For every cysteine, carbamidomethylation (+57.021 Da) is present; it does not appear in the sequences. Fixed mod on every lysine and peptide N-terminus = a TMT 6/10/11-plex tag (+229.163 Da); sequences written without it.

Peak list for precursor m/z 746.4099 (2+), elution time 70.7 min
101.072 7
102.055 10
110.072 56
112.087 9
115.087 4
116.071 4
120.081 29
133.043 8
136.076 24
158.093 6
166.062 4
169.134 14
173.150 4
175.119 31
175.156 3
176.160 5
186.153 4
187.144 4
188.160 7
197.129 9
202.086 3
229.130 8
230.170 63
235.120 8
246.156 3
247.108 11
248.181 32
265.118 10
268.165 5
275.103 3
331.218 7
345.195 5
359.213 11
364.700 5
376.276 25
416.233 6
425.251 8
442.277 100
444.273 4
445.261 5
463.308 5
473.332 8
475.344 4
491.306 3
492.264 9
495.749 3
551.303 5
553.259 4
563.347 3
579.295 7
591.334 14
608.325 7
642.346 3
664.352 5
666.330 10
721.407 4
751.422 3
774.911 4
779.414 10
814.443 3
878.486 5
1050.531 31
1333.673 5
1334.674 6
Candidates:
* EGYSLVGDPVAR | high, 90%
Modifications: only the fixed ones; Molecular formula: C63[13C]4H107N16[15N]O21; Calculated monoisotopic mass: 1490.7932 Da; Precursor error: +8.1 ppm; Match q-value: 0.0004; Organism: Bos taurus; Residues the ladder does not order: G7-D8, P9-V10
Fragment annotation: 175.119 [y1 +R] | 246.156 [y2 +A] | 442.277 [y4 +PV] | 359.213 [b1 +E] | 416.233 [b2 +G] | 579.295 [b3 +Y] | 666.330 [b4 +S] | 779.414 [b5 +L] | 878.486 [b6 +V] | 1050.531 [b8 +GD] | 158.093 [y1-NH3] | 229.130 [y2-NH3] | 425.251 [y4-NH3] | 331.218 [a1] | 551.303 [a3] | 751.422 [a5] | 268.165 [PVA internal] | 102.055 [E immonium] | 112.087 [R-NH3 immonium] | 136.076 [Y immonium] | 230.170 [cleaved tag]

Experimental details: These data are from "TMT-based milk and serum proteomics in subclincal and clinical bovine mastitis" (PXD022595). Organism of origin: Bos taurus. Naturally occurring bovine mastitis was studied by quantifying milk and serum proteome changes in healthy cows, cows with subclinical mastitis and cows with clinical mastitis. Samples from individual cows were TMT sixplex labelled together with a pooled internal standard and analysed by shotgun LC-MS/MS; these runs are the serum sets. Sample details: material: serum. Enzyme: trypsin. The data come from Q Exactive.